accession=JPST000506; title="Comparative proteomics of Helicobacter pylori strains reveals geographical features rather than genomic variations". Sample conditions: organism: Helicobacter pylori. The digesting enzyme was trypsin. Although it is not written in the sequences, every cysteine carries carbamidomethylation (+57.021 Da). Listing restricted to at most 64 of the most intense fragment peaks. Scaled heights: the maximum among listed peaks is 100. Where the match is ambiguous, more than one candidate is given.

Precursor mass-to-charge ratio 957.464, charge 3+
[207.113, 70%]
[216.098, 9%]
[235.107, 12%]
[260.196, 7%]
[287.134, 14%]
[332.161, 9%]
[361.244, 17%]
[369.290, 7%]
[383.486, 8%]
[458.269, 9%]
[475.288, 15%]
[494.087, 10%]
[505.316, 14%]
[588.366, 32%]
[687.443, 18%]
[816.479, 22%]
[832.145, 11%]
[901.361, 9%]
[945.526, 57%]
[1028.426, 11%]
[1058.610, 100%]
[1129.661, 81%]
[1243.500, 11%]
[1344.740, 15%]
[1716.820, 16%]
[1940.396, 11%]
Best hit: YAPLSDEHTTM(ox)TYSQALEEVLNTLK (0.98)
Calculated mass: 2869.3692 Da | Cleavages seen: 12 of 24 | Order not fixed by the main ion series: Y1-A2, L4-Y13, S14-Q15, L24-K25
Ions assigned:
| m/z | ion |
|---|---|
| 207.113 | a2 |
| 216.098 | internal SQ |
| 235.107 | b2 |
| 260.196 | y2 |
| 287.134 | internal SQA |
| 332.161 | b3 |
| 361.244 | y3 |
| 458.269 | y4-17 |
| 475.288 | y4 |
| 588.366 | y5 |
| 687.443 | y6 |
| 816.479 | y7 |
| 945.526 | y8 |
| 1058.610 | y9 |
| 1129.661 | y10 |
| 1344.740 | y12 |